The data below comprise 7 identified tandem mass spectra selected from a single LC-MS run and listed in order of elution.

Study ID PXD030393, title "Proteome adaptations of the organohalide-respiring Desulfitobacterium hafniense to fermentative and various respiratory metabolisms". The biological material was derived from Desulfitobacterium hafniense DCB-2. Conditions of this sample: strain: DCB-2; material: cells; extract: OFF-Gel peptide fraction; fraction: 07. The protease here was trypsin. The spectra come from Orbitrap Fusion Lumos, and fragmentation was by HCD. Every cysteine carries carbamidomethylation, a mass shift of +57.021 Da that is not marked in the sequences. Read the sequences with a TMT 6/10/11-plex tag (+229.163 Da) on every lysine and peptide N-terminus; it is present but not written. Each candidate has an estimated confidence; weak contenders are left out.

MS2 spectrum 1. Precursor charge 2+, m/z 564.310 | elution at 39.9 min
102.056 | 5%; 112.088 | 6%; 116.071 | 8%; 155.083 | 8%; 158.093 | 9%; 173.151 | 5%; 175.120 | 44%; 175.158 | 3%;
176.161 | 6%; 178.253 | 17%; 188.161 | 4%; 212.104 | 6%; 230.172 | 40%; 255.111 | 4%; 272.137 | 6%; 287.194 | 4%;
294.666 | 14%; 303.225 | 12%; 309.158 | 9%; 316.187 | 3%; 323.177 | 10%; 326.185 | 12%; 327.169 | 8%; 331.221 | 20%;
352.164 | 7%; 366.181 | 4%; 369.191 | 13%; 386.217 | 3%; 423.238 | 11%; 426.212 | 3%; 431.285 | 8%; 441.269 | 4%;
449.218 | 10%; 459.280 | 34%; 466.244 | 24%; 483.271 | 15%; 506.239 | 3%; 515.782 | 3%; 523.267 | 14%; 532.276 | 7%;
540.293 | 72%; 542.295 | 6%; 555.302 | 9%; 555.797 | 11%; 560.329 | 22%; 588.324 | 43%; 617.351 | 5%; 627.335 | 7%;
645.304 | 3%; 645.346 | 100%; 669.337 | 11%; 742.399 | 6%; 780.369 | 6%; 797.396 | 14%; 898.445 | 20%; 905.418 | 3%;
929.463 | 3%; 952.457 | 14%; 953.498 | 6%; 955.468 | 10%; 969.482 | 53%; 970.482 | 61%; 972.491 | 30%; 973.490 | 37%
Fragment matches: 175.120 (y1 +R), 386.217 (y3 +PN), 483.271 (y4 +P), 540.293 (y5 +G), 669.337 (y6 +E), 797.396 (y7 +Q), 331.221 (b1 +T), 459.280 (b2 +Q), 588.324 (b3 +E), 645.346 (b4 +G), 742.399 (b5 +P), 953.498 (b7 +PN), 158.093 (y1-NH3), 272.137 (y2-NH3), 369.191 (y3-NH3), 466.244 (y4-NH3), 523.267 (y5-NH3), 780.369 (y7-NH3), 441.269 (b2-H2O), 627.335 (b4-H2O), 303.225 (a1), 431.285 (a2), 560.329 (a3), 617.351 (a4), 555.302 (p-H2O 2+), 555.797 (p-NH3 2+), 155.083 (internal-GP), 212.104 (internal-PN), 309.158 (internal-PPN), 366.181 (internal-GPPN), 102.056 (Imm-E), 112.088 (Imm-R-NH3), 230.172 (tag ion)
Match: TQEGPPNR
Confidence: very strong, 99%
Next best: none in contention
Modified residues: only the fixed ones
Calculated mass: 1126.5934 Da
Matched intensity: 61%

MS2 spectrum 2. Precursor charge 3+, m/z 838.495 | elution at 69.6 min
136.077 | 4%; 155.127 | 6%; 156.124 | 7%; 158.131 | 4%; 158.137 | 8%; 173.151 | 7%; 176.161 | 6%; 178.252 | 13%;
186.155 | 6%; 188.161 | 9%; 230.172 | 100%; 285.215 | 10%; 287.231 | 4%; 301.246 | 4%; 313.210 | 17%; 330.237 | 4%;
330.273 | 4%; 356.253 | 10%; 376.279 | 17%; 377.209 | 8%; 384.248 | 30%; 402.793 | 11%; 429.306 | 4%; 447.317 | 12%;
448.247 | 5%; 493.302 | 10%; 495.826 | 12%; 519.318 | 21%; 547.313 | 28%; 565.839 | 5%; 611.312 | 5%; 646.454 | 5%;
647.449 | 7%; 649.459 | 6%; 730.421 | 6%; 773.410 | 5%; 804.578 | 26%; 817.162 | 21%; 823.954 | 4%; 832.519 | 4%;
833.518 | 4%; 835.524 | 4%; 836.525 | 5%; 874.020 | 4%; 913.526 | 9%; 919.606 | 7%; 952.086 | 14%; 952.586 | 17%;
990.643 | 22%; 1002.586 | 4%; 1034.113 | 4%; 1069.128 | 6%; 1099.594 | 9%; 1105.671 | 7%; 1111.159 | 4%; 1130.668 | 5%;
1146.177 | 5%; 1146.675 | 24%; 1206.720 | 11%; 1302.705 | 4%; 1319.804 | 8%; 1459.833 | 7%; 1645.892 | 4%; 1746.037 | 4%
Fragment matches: 376.279 (y1 +K), 447.317 (y2 +A), 804.578 (y3 +K), 402.793 (y3 2+), 919.606 (y4 +D), 990.643 (y5 +A), 495.826 (y5 2+), 1105.671 (y6 +D), 1206.720 (y7 +T), 1319.804 (y8 +L), 952.086 (y11 2+ +PEK), 1069.128 (y13 2+ +AY), 377.209 (b1 +M[+15.9949]), 448.247 (b2 +A), 611.312 (b3 +Y), 429.306 (y2-H2O), 384.248 (b2-CH4SO), 547.313 (b3-CH4SO), 773.410 (b5-CH4SO), 1130.668 (b6-CH4SO), 1459.833 (b9-CH4SO), 1645.892 (b11-CH4SO), 817.162 (p-CH4SO 3+), 913.526 (internal-PEKLTD), 136.077 (Imm-Y), 230.172 (tag ion), 952.586 (y11 2+ isotope)
Match: M[+15.9949]AYPEKLTDADKAK
Confidence: very strong, 99%
Next best: none in contention
Modified residues: oxidation on M1
Calculated mass: 2512.4382 Da
Matched intensity: 61%

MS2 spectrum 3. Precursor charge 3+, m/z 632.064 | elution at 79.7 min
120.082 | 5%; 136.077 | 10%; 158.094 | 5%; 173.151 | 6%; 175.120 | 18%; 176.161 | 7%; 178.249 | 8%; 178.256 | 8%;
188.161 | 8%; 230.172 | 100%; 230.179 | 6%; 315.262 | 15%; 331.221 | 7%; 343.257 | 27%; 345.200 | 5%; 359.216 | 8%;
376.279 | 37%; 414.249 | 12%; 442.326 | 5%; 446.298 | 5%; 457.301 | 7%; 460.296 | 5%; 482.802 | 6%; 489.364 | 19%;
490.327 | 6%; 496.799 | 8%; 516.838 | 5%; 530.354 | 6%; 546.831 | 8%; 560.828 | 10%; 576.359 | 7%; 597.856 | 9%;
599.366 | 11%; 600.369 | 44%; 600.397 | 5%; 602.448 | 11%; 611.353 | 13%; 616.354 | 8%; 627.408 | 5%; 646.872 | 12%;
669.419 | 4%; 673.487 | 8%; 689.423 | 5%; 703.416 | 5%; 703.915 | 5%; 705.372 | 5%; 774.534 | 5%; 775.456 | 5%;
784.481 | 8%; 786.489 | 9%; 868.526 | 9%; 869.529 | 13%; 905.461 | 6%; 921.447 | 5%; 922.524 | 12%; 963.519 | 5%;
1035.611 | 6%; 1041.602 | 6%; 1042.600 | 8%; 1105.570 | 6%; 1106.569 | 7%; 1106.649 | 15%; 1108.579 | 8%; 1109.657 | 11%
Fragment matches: 376.279 (y1 +K), 489.364 (y2 +L), 602.448 (y3 +I), 673.487 (y4 +A), 774.534 (y5 +T), 359.216 (b1 +E), 496.799 (b4 2+ +KFE), 560.828 (b5 2+ +Q), 611.353 (b6 2+ +T), 646.872 (b7 2+ +A), 703.416 (b8 2+ +I), 331.221 (a1), 120.082 (Imm-F), 230.172 (tag ion), 703.915 (b8 2+ isotope)
Match: EKFEQTAILK
Confidence: very strong, 99%
Next best: none in contention
Modified residues: only the fixed ones
Calculated mass: 1893.1544 Da
Matched intensity: 37%
Probable co-eluting peptide: LFAQAEK (2+), giving 490.327 (b2), 576.359 (y3), 689.423 (b4), 775.456 (y5), 922.524 (y6)

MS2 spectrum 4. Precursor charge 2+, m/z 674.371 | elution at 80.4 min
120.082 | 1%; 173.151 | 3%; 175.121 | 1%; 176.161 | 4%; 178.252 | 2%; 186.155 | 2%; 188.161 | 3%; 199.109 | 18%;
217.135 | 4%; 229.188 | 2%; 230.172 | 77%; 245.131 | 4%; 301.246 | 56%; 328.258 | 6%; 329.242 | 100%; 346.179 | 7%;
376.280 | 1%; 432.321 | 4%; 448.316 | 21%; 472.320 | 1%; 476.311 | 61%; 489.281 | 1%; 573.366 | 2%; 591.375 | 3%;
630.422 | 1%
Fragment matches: 175.121 (y1 +R), 329.242 (b1 +V), 301.246 (a1), 230.172 (tag ion)
Match: VSWLEQSNR
Confidence: strong, 90%
Next best: none in contention
Modified residues: only the fixed ones
Calculated mass: 1346.7146 Da
Matched intensity: 60%

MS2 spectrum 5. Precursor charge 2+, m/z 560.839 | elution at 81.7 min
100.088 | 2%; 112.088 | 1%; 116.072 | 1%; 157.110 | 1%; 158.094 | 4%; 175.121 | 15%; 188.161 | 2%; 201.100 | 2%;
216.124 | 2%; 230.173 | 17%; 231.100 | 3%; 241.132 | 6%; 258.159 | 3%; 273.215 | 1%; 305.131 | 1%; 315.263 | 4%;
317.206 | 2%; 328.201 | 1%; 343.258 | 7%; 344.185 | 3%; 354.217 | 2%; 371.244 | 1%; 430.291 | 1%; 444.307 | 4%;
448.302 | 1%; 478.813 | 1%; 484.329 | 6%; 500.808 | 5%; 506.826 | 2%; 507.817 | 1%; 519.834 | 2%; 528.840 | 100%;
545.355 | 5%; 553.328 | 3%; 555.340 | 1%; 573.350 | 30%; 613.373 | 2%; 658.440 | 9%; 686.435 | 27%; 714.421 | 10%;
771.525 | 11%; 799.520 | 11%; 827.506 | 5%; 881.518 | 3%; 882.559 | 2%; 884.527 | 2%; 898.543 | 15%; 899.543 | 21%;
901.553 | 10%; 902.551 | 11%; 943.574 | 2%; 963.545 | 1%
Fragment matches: 175.121 (y1 +R), 343.258 (b1 +L), 444.307 (b2 +T), 573.350 (b3 +E), 686.435 (b4 +I), 799.520 (b5 +I), 157.110 (y1-H2O), 158.094 (y1-NH3), 258.159 (y2-CH4SO), 305.131 (y2-NH3), 371.244 (y3-CH4SO), 484.329 (y4-CH4SO), 613.373 (y5-CH4SO), 714.421 (y6-CH4SO), 555.340 (b3-H2O), 882.559 (b6-CH4SO), 315.263 (a1), 545.355 (a3), 658.440 (a4), 771.525 (a5), 528.840 (p-CH4SO 2+), 344.185 (internal-TEI), 112.088 (Imm-R-NH3), 230.173 (tag ion)
Match: LTEIIM[+15.9949]R
Confidence: very strong, 99%
Next best: none in contention
Modified residues: oxidation on M6
Calculated mass: 1119.6525 Da
Matched intensity: 71%

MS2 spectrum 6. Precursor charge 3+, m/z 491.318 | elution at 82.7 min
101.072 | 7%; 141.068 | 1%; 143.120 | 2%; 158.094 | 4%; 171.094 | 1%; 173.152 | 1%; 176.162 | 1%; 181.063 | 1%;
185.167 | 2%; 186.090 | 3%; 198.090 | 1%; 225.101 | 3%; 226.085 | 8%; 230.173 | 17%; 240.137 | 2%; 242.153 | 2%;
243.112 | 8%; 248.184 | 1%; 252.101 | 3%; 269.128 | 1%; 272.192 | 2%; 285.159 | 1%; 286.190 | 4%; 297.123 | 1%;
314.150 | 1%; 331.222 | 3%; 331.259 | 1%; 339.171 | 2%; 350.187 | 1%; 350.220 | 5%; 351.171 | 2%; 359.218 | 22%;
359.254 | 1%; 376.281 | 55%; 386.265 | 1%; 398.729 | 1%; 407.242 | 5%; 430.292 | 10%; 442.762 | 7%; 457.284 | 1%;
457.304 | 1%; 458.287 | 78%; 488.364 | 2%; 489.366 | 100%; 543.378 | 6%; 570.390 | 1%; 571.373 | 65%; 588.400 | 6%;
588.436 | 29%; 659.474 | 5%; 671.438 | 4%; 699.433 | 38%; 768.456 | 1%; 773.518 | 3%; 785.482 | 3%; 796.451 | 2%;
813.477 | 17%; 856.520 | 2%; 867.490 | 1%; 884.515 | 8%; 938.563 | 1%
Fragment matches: 376.281 (y1 +K), 489.366 (y2 +L), 588.436 (y3 +V), 659.474 (y4 +A), 773.518 (y5 +N), 359.218 (b1 +E), 458.287 (b2 +V), 571.373 (b3 +I), 699.433 (b4 +Q), 813.477 (b5 +N), 884.515 (b6 +A), 359.254 (y1-NH3), 796.451 (b5-NH3), 867.490 (b6-NH3), 331.222 (a1), 430.292 (a2), 543.378 (a3), 671.438 (a4), 785.482 (a5), 856.520 (a6), 158.094 (internal-NA-CO), 186.090 (internal-NA), 242.153 (internal-IQ), 243.112 (internal-QN), 285.159 (internal-NAV), 314.150 (internal-QNA), 101.072 (Imm-Q), 230.173 (tag ion)
Match: EVIQNAVLK
Confidence: very strong, 99%
Next best: none in contention
Modified residues: only the fixed ones
Calculated mass: 1470.9176 Da
Matched intensity: 87%

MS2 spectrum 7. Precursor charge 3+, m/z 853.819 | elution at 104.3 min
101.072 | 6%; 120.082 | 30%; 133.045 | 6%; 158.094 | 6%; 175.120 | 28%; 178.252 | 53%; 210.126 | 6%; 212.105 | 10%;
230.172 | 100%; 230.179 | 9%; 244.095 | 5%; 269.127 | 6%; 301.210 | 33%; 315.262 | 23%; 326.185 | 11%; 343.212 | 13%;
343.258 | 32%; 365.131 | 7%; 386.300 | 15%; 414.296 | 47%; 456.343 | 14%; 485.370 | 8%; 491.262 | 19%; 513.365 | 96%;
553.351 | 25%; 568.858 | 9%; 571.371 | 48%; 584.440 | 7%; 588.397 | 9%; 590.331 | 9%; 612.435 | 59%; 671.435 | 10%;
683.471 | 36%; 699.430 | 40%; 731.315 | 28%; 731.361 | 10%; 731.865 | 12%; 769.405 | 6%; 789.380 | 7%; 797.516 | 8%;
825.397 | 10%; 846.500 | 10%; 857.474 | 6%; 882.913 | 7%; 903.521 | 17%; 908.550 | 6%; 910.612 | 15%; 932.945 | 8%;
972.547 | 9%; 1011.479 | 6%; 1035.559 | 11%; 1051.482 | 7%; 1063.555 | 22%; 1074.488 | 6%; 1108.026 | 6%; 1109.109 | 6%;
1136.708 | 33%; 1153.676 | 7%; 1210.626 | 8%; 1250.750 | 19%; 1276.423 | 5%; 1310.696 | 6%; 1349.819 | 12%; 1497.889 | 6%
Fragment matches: 175.120 (y1 +R), 343.212 (y3 +PA), 553.351 (y5 +PI), 910.612 (y6 +K), 1136.708 (y8 +PE), 568.858 (y8 2+), 1250.750 (y9 +N), 1349.819 (y10 +V), 857.474 (y13 2+ +GCF), 343.258 (b1 +I), 456.343 (b2 +I), 571.371 (b3 +D), 699.430 (b4 +Q), 846.500 (b5 +F), 903.521 (b6 +G), 1063.555 (b7 +C), 1210.626 (b8 +F), 158.094 (y1-NH3), 326.185 (y3-NH3), 315.262 (a1), 671.435 (a4), 1035.559 (a7), 365.131 (internal-FGC), 101.072 (Imm-Q), 120.082 (Imm-F), 133.045 (Imm-C(cam)), 230.172 (tag ion)
Match: IIDQFGCFVNPEKPIPAR
Confidence: very strong, 99%
Next best: none in contention
Modified residues: only the fixed ones
Calculated mass: 2558.4085 Da
Matched intensity: 48%